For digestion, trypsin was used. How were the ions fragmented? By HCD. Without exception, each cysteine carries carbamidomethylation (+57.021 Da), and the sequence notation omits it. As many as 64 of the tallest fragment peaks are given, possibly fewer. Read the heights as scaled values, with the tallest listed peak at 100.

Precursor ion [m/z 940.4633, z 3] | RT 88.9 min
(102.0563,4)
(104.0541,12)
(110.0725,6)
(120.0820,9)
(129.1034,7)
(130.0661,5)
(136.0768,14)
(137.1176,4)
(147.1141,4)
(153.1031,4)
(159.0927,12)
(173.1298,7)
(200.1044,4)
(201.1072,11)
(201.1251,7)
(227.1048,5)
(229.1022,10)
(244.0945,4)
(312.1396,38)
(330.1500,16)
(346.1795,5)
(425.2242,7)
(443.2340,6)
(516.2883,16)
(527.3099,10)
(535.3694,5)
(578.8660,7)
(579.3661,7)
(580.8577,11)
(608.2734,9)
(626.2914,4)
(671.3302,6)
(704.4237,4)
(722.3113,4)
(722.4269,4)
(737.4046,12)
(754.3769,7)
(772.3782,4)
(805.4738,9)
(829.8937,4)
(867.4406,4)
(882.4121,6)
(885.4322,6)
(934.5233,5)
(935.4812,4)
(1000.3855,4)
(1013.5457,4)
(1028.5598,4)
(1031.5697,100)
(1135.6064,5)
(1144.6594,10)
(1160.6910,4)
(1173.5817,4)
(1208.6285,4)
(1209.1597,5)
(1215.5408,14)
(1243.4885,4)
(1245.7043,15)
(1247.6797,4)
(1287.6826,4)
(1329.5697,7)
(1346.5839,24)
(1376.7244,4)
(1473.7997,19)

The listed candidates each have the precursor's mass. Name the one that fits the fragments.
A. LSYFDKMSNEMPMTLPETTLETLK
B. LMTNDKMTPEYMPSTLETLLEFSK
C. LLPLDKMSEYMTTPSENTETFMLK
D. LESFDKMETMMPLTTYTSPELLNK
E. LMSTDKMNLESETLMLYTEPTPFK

A, peptide LSYFDKMSNEMPMTLPETTLETLK. Totals of matched b and y ions: 20 for A, 2 for B, 1 for C, 1 for D and 1 for E.

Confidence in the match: high, 99%
Peaks accounted for: {"102.0563": "Imm-E", "104.0541": "Imm-M", "120.0820": "Imm-F", "129.1034": "y1-H2O", "136.0768": "Imm-Y", "147.1141": "y1", "173.1298": "a2", "201.1072": "MP-CO internal", "201.1251": "b2", "227.1048": "PE internal", "229.1022": "MP internal", "244.0945": "NE internal", "312.1396": "PMT-H2O internal", "330.1500": "PMT internal", "346.1795": "b3-H2O", "443.2340": "PMTL internal", "516.2883": "y9(2+)", "608.2734": "b10(2+)", "626.2914": "b5", "671.3302": "PETTLE internal", "704.4237": "y6", "722.3113": "b12(2+)", "737.4046": "y13(2+)", "754.3769": "b6", "805.4738": "y7", "867.4406": "y15(2+)", "885.4322": "b7", "934.5233": "y8", "1013.5457": "y9-H2O", "1031.5697": "y9", "1144.6594": "y10", "1215.5408": "b10", "1245.7043": "y11", "1329.5697": "b11-NH3", "1346.5839": "b11", "1376.7244": "y12", "1473.7997": "y13"}